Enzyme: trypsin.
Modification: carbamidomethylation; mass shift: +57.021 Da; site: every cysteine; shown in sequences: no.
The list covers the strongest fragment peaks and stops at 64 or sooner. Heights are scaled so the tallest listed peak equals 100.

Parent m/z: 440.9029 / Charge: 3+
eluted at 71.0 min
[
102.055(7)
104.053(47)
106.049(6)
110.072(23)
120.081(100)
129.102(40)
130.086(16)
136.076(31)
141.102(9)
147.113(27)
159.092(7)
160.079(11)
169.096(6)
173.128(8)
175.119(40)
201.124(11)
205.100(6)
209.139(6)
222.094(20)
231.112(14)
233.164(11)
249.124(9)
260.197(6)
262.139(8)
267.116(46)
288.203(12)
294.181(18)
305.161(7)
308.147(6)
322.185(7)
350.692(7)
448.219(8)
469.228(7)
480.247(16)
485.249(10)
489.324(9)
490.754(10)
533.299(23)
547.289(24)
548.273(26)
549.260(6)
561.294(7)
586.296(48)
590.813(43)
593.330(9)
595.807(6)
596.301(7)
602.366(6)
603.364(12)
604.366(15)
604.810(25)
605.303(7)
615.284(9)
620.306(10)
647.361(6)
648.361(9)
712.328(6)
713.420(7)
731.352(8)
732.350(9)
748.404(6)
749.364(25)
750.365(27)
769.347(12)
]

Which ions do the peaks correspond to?
y1: 147.113
y2: 294.181
y4: 480.247
y5: 593.330
b5: 615.284
b5^2: 308.147
y1-18: 129.102
y1-17: 130.086
Imm-E: 102.055
Imm-H: 110.072
Imm-F: 120.081

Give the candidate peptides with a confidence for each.
FSKHDIIGEFK
How sure: very strong
Runners-up: -

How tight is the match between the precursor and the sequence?
With a calculated m/z of 440.9031, the error comes to -0.4 ppm.